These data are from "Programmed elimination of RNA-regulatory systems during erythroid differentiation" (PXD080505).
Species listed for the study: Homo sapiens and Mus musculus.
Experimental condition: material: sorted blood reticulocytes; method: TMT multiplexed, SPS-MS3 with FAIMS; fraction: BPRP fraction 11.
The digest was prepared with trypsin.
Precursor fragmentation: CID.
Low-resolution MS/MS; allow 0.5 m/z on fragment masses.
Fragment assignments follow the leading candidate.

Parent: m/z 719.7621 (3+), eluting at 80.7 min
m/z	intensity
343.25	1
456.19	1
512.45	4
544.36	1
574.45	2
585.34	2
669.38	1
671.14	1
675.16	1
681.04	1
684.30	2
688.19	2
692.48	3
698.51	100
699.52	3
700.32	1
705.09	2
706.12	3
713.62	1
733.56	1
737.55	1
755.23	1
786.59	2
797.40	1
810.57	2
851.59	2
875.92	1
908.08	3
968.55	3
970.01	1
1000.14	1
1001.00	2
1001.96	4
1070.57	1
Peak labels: 908.08 (y14++) | 585.34 (b3) | 684.30 (b4)
Potential peptides:
* [TMT6plex]-LLEVLSGEM[Oxidation]LPRPTK[TMT6plex] [90%]
Modified residues: a TMT 6/10/11-plex tag on the N-terminus, oxidation on M9 and a TMT 6/10/11-plex tag on K15
Monoisotopic mass: 2156.2645 Da
Cleavages seen: 3 of 14
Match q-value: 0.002